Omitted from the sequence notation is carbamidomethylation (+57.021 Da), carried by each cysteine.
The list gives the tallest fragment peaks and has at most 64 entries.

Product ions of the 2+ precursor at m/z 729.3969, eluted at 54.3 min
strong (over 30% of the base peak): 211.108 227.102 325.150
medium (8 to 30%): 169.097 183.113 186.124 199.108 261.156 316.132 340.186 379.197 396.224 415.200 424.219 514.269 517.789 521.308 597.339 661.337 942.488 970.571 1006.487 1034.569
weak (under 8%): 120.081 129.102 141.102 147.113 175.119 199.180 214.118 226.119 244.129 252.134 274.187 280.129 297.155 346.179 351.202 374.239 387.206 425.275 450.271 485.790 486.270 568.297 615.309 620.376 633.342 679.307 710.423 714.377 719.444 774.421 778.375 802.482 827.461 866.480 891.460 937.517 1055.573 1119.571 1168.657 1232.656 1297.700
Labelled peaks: 147.113 = y1, 261.156 = y2, 374.239 = y3, 521.308 = y4, 620.376 = y5, 719.444 = y6, 866.480 = y7, 937.517 = y8, 1034.569 = y9, 517.789 = y9(2+), 211.108 = b2, 325.150 = b3, 424.219 = b4, 129.102 = y1-H2O, 244.129 = y2-NH3, 802.482 = y7-CH4SO, 970.571 = y9-CH4SO, 485.790 = y9-CH4SO(2+), 183.113 = a2, 297.155 = a3, 396.224 = a4, 141.102 = PA-CO internal, 169.097 = PA internal, 186.124 = VN-CO internal, 214.118 = VN internal, 316.132 = PAM(ox) internal, 346.179 = M(ox)VV internal, 415.200 = VPAM(ox) internal, 514.269 = PAM(ox)VV internal, 661.337 = PAM(ox)VVF internal, 120.081 = immonium F
Best candidate: (pyro)-QVNVPAM(ox)VVFINK
Certainty: 99%
Modified residues: cyclisation to pyroglutamate on the N-terminus and oxidation on M7
Precursor mass error: +3.0 ppm
Matched intensity: 67%
Bonds covered: 11 of 12
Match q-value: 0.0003
Source protein: Elongation factor Tu (tuf, B5Y989)
Residues: 125-137
Neutral mass: 1456.779 Da
Order taken from the database: Q1-V2

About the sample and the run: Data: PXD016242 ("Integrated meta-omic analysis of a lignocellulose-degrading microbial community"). Sample details: organism: SEM1b microbial consortium (Ruminiclostridium thermocellum, Coprothermobacter proteolyticus, Methanothermobacter thermautotrophicus and others); material: cells from culture; medium: spruce cellulose medium; time: 23 h. Digestion enzyme: trypsin. Fragmentation: HCD; instrument: Q Exactive.